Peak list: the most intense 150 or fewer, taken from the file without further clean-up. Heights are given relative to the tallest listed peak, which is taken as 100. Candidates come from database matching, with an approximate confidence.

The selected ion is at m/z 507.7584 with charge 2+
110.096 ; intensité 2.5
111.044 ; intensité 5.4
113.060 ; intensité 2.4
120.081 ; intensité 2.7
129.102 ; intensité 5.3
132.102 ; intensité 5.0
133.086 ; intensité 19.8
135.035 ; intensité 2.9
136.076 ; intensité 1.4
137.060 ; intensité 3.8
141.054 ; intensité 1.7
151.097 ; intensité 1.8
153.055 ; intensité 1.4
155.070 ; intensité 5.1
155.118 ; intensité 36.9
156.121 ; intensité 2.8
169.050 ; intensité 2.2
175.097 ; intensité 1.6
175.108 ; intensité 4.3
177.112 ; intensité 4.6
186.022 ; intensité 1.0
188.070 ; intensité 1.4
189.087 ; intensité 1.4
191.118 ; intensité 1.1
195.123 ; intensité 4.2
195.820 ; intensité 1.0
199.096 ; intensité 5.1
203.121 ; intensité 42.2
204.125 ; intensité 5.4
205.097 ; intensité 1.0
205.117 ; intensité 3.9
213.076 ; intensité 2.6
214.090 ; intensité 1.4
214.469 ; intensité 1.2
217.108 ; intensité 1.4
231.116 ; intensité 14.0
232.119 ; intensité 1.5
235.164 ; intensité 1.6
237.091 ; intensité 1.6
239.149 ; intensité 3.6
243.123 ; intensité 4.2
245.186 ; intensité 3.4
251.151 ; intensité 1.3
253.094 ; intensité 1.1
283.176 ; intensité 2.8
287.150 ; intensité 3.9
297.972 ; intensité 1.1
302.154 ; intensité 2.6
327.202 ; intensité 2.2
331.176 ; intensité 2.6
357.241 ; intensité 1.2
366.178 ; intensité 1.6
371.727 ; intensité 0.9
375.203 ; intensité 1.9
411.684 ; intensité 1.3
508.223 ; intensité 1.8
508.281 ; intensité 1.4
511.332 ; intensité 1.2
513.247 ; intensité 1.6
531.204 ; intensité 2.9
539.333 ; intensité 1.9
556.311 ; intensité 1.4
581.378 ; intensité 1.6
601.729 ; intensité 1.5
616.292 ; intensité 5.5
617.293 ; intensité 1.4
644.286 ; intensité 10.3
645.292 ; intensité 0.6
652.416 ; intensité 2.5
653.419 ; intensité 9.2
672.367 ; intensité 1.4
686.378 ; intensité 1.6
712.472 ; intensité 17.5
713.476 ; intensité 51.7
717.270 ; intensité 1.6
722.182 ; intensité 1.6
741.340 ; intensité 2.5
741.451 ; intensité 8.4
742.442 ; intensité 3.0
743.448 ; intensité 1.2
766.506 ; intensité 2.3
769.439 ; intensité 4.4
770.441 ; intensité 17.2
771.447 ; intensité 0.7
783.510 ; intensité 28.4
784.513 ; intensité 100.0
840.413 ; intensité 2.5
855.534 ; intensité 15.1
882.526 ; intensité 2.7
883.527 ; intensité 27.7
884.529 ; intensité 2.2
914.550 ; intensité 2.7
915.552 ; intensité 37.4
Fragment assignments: 120.081 [immonium F], 175.108 [y2], 531.204 [b4], 616.292 [a5], 617.293 [a5 iso1], 644.286 [b5], 645.292 [b5 iso1], 741.340 [b6], 840.413 [b7]
Call: MFDHIPVGV [85%]
Modifications: none | Molecular formula: C47H71N11O12S | Monoisotopic mass: 1013.5004 Da | Matched intensity: 5% | Bonds covered: 4 of 8 | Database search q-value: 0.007 | Organism: Homo sapiens | Observed mass: 1013.502 Da
Another precursor seems to contribute: VMAPRTLLL/2 at m/z 507.31, with 132.102 [y1], 231.116 [b2], 245.186 [y2], 302.154 [b3], 712.472 [y6], 769.439 [b7], 783.510 [y7], 882.526 [b8], 914.550 [y8]

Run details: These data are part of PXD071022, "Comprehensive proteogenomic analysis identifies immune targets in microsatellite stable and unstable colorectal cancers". In terms of species, the sample is from Homo sapiens. The sample: material: primary tumor tissue (sigmoid colon); clinical group: colon adenocarcinoma; extract: HLA class I peptides (W6/32 immunoprecipitation). The peptides under study were measured in the absence of a protease digestion step. For these measurements the instrument was Orbitrap Ascend.